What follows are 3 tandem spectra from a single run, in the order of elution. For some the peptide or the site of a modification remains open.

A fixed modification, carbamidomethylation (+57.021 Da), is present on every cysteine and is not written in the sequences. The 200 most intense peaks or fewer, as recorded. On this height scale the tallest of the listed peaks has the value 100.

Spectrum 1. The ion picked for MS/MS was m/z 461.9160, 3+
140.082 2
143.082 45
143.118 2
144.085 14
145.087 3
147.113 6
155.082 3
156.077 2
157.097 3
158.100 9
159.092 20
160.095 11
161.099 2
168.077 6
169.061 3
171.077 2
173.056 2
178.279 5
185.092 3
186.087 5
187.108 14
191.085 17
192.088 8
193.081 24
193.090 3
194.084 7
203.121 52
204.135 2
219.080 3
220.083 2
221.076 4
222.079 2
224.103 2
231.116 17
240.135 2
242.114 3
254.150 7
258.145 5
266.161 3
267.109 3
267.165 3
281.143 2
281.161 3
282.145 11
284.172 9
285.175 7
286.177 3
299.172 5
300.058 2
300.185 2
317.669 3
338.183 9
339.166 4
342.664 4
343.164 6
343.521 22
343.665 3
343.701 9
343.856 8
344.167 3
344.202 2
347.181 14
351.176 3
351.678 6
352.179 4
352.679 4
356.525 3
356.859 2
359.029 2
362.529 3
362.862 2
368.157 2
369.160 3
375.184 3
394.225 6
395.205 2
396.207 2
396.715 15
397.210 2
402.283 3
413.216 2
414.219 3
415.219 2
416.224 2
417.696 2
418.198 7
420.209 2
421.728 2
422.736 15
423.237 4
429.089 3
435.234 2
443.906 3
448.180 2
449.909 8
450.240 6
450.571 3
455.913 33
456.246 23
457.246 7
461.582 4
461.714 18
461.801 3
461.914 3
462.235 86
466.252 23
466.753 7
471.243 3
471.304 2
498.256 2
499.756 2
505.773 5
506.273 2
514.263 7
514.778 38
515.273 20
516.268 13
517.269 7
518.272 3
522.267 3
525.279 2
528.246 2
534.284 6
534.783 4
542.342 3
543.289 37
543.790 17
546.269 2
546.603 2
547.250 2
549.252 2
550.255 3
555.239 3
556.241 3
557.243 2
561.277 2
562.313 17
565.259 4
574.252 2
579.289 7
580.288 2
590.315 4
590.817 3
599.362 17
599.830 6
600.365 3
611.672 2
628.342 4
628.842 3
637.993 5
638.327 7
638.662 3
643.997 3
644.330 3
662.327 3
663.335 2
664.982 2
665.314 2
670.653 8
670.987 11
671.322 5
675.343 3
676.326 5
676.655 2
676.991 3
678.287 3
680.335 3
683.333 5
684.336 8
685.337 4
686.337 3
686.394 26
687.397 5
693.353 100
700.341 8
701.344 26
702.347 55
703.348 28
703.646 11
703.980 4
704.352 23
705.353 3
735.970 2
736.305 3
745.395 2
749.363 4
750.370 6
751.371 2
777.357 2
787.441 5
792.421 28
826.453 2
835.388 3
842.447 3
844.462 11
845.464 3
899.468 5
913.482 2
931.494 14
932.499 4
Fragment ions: 187.108 [y2 +PA], 471.304 [y4 +RK], 542.342 [y5 +A], 599.362 [y6 +G], 300.185 [y6^2+], 686.394 [y7 +S], 343.701 [y7^2+], 787.441 [y8 +T], 394.225 [y8^2+], 844.462 [y9 +G], 422.736 [y9^2+], 931.494 [y10 +S], 466.252 [y10^2+], 514.778 [y11^2+ +P], 543.289 [y12^2+ +G], 362.529 [y12^3+], 599.830 [y13^2+ +L], 628.342 [y14^2+ +G], 186.087 [b2 +QG], 299.172 [b3 +L], 826.453 [y9-H2O], 414.219 [y9-NH3^2+], 913.482 [y10-H2O], 505.773 [y11-H2O^2+], 534.284 [y12-H2O^2+], 168.077 [b2-H2O], 169.061 [b2-NH3], 281.161 [b3-H2O], 282.145 [b3-NH3], 338.183 [b4-H2O], 339.166 [b4-NH3], 435.234 [b5-H2O], 522.267 [b6-H2O], 579.289 [b7-H2O], 680.335 [b8-H2O], 590.315 [b13-H2O^2+], 455.913 [prec-H2O^3+], 461.914 [prec^3+], 224.103 [GPS-H2O internal], 242.114 [GPS internal], 343.164 [PSGT internal], 344.202 [y7^2+ 13C], 362.862 [y12^3+ 13C], 423.237 [y9^2+ 13C], 456.246 [prec-H2O^3+ 13C], 466.753 [y10^2+ 13C], 506.273 [y11-H2O^2+ 13C], 534.783 [y12-H2O^2+ 13C], 543.790 [y12^2+ 13C], 580.288 [b7-H2O 13C], 590.817 [b13-H2O^2+ 13C], 600.365 [y6 13C], 628.842 [y14^2+ 13C], 687.397 [y7 13C], 845.464 [y9 13C], 932.499 [y10 13C]
Candidates, best first:
#1 QGLGPSGTSGARKPA (firm, 99%)
Molecular formula: C57H98N20O20

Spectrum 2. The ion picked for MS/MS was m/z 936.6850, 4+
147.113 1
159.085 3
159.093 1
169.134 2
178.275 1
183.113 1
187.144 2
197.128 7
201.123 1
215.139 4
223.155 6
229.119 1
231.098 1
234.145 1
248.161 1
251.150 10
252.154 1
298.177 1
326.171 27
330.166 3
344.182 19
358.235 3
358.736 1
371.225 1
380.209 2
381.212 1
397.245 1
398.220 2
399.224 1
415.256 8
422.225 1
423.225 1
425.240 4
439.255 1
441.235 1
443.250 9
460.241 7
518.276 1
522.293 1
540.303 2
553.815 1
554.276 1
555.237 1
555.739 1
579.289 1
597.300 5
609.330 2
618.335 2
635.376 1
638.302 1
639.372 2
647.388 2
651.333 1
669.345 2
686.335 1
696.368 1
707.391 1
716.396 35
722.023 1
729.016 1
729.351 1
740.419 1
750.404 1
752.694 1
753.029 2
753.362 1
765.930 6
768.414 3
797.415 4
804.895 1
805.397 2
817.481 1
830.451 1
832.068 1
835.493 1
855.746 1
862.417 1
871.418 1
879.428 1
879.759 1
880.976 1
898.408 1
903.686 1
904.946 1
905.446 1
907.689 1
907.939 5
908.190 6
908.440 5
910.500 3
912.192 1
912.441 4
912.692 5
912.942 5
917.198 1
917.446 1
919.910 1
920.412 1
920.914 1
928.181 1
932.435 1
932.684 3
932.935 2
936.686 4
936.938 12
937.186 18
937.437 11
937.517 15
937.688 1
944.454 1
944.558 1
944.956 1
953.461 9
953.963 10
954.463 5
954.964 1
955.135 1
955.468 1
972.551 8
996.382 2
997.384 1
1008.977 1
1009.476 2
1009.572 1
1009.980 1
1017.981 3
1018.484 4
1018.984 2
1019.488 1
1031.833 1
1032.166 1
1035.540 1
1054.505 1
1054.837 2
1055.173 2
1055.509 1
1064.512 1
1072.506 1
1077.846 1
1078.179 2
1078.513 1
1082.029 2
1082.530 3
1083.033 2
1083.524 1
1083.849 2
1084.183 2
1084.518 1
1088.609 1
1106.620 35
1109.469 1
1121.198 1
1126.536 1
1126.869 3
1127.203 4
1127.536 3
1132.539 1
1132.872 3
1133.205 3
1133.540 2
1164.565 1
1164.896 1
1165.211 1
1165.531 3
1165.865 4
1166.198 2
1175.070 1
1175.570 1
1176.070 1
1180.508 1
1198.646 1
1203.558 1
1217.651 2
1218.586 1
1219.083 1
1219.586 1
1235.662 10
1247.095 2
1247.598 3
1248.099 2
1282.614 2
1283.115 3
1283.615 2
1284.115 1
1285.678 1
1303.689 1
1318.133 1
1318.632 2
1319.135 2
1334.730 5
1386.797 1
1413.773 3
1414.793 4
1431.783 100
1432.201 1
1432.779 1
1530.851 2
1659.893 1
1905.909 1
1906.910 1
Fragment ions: 147.113 [y1 +K], 248.161 [y2 +T], 422.225 [y4 +SS], 638.302 [y6 +SE], 1035.540 [y9 +RQL], 518.276 [y9^2+], 804.895 [y16^2+], 1905.909 [y19 +PAE], 953.461 [y19^2+], 1017.981 [y20^2+ +E], 1082.029 [y21^2+ +K], 1175.070 [y22^2+ +W], 1218.586 [y23^2+ +S], 1247.095 [y24^2+ +G], 1282.614 [y25^2+ +A], 1318.133 [y26^2+ +A], 251.150 [b2 +HL], 398.220 [b3 +F], 996.382 [b8], 1109.469 [b9 +L], 555.237 [b9^2+], 1180.508 [b10 +A], 919.910 [b16^2+], 159.093 [y3-H2O^2+], 862.417 [y8-NH3], 944.454 [y19-H2O^2+], 944.956 [y19-NH3^2+], 1008.977 [y20-H2O^2+], 380.209 [b3-H2O], 554.276 [b5-H3PO4], 898.408 [b8-H3PO4], 1082.530 [b10-H3PO4], 223.155 [a2], 912.192 [prec-H3PO4^4+], 932.435 [prec-NH3^4+], 936.686 [prec^4+], 252.154 [b2 13C], 381.212 [b3-H2O 13C], 399.224 [b3 13C], 423.225 [y4 13C], 555.739 [b9^2+ 13C], 805.397 [y16^2+ 13C], 912.441 [prec-H3PO4^4+ 13C], 912.692 [prec-H3PO4^4+ 13C2], 912.942 [prec-H3PO4^4+ 13C3], 920.412 [b16^2+ 13C], 920.914 [b16^2+ 13C2], 932.684 [prec-NH3^4+ 13C], 932.935 [prec-NH3^4+ 13C2], 936.938 [prec^4+ 13C], 937.186 [prec^4+ 13C2], 937.437 [prec^4+ 13C3], 953.963 [y19^2+ 13C], 954.463 [y19^2+ 13C2], 954.964 [y19^2+ 13C3], 997.384 [b8 13C], 1009.476 [y20-H2O^2+ 13C], 1009.980 [y20-H2O^2+ 13C2], 1018.484 [y20^2+ 13C], 1018.984 [y20^2+ 13C2], 1019.488 [y20^2+ 13C3], 1175.570 [y22^2+ 13C], 1176.070 [y22^2+ 13C2], 1219.083 [y23^2+ 13C], 1219.586 [y23^2+ 13C2], 1247.598 [y24^2+ 13C], 1248.099 [y24^2+ 13C2], 1283.115 [y25^2+ 13C], 1283.615 [y25^2+ 13C2], 1284.115 [y25^2+ 13C3], 1318.632 [y26^2+ 13C], 1319.135 [y26^2+ 13C2], 1906.910 [y19 13C]
Candidates, best first:
#1 HLFS(ph)STENLAAGSWKEPAEGGGLSSDRQLSESSTK (tentative, 45%)
#2 HLFSS(ph)TENLAAGSWKEPAEGGGLSSDRQLSESSTK (speculative, 35%)
#3 HLFSST(ph)ENLAAGSWKEPAEGGGLSSDRQLSESSTK (speculative, 5%)

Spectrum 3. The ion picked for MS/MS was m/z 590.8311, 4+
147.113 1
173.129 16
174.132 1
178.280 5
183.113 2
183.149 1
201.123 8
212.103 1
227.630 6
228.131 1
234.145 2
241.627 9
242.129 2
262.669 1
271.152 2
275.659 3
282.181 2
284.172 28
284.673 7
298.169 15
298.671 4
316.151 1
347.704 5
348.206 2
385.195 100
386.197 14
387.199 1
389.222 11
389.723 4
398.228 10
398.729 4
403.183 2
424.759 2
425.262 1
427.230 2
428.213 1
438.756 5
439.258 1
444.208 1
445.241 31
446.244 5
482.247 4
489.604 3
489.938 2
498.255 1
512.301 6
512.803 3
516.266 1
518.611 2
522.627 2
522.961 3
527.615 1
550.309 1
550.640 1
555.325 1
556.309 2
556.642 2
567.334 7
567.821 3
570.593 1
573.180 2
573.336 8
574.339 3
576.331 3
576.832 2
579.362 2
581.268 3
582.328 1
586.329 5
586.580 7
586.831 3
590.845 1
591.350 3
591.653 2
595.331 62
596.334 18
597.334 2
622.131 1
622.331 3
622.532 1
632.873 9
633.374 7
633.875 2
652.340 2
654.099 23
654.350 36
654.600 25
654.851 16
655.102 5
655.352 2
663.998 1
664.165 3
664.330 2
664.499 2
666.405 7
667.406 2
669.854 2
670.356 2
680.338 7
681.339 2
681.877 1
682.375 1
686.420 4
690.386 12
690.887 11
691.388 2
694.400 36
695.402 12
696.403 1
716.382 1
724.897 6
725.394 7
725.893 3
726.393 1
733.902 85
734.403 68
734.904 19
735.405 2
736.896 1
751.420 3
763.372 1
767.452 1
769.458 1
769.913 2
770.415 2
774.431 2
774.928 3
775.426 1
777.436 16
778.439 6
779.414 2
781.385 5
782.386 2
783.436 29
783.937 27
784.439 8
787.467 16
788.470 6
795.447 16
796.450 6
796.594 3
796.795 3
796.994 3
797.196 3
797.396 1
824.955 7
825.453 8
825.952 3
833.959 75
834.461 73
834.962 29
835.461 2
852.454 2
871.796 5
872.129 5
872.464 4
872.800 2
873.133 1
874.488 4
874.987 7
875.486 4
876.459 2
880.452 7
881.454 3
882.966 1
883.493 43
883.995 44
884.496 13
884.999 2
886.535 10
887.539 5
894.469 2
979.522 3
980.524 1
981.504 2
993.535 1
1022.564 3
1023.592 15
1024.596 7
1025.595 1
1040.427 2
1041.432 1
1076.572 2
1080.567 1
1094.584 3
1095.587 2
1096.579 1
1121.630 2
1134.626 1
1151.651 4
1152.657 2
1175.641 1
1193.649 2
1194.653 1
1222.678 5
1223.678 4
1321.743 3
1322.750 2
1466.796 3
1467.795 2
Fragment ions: 147.113 [y1 +K], 234.145 [y2 +S], 445.241 [y4 +PN], 573.336 [y5 +K], 686.420 [y6 +L], 787.467 [y7 +T], 886.535 [y8 +V], 1023.592 [y9 +H], 512.301 [y9^2+], 1151.651 [y10 +Q], 576.331 [y10^2+], 632.873 [y11^2+ +L], 690.386 [y12^2+ +D], 1466.796 [y13 +S], 733.902 [y13^2+], 489.604 [y13^3+], 783.436 [y14^2+ +V], 522.627 [y14^3+], 833.959 [y15^2+ +T], 556.309 [y15^3+], 883.493 [y16^2+ +V], 271.152 [b2 +(carb)-AR], 385.195 [b3 +N], 482.247 [b4 +P], 241.627 [b4^2+], 595.331 [b5 +L], 298.169 [b5^2+], 694.400 [b6 +V], 347.704 [b6^2+], 795.447 [b7 +T], 398.228 [b7^2+], 427.230 [y4-H2O], 428.213 [y4-NH3], 555.325 [y5-H2O], 769.458 [y7-H2O], 1134.626 [y10-NH3], 567.821 [y10-NH3^2+], 681.877 [y12-NH3^2+], 724.897 [y13-H2O^2+], 725.394 [y13-NH3^2+], 774.431 [y14-H2O^2+], 774.928 [y14-NH3^2+], 824.955 [y15-H2O^2+], 874.488 [y16-H2O^2+], 874.987 [y16-NH3^2+], 777.436 [b7-H2O], 389.222 [b7-H2O^2+], 438.756 [b8-H2O^2+], 567.334 [a5], 666.405 [a6], 767.452 [a7], 586.329 [prec-H2O^4+], 586.580 [prec-NH3^4+], 173.129 [VT-CO internal], 183.113 [VT-H2O internal], 201.123 [VT internal], 212.103 [NP internal], 316.151 [SDL internal], 403.183 [TVSD internal], 444.208 [SDLQ internal], 174.132 [VT-CO internal 13C], 242.129 [b4^2+ 13C], 298.671 [b5^2+ 13C], 348.206 [b6^2+ 13C], 386.197 [b3 13C], 387.199 [b3 13C2], 389.723 [b7-H2O^2+ 13C], 398.729 [b7^2+ 13C], 439.258 [b8-H2O^2+ 13C], 446.244 [y4 13C], 489.938 [y13^3+ 13C], 512.803 [y9^2+ 13C], 522.961 [y14^3+ 13C], 556.642 [y15^3+ 13C], 574.339 [y5 13C], 576.832 [y10^2+ 13C], 586.831 [prec-NH3^4+ 13C], 596.334 [b5 13C], 597.334 [b5 13C2], 633.374 [y11^2+ 13C], 633.875 [y11^2+ 13C2], 667.406 [a6 13C], 682.375 [y12-NH3^2+ 13C], 690.887 [y12^2+ 13C], 691.388 [y12^2+ 13C2], 695.402 [b6 13C], 696.403 [b6 13C2], 725.893 [y13-NH3^2+ 13C], 726.393 [y13-NH3^2+ 13C2], 734.403 [y13^2+ 13C], 734.904 [y13^2+ 13C2], 735.405 [y13^2+ 13C3], 775.426 [y14-NH3^2+ 13C], 778.439 [b7-H2O 13C], 783.937 [y14^2+ 13C], 784.439 [y14^2+ 13C2], 788.470 [y7 13C], 796.450 [b7 13C], 825.453 [y15-H2O^2+ 13C], 825.952 [y15-H2O^2+ 13C2], 834.461 [y15^2+ 13C], 834.962 [y15^2+ 13C2], 835.461 [y15^2+ 13C3], 875.486 [y16-NH3^2+ 13C], 883.995 [y16^2+ 13C], 884.496 [y16^2+ 13C2], 884.999 [y16^2+ 13C3], 887.539 [y8 13C], 1024.596 [y9 13C], 1025.595 [y9 13C2], 1152.657 [y10 13C], 1467.795 [y13 13C]
Candidates, best first:
#1 (carb)-ARNPLVTVSDLQHVTLKPNSK (good, 85%)
Molecular formula: C102H174N32O32

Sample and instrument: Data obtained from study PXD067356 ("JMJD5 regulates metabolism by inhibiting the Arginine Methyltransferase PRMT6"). The study covers Homo sapiens and Mus musculus. The sample: genotype: JMJD5 catalytically dead mutant. The proteins underwent trypsin digestion. The mass spectrometer used was Orbitrap Fusion Lumos, with HCD as the fragmentation method.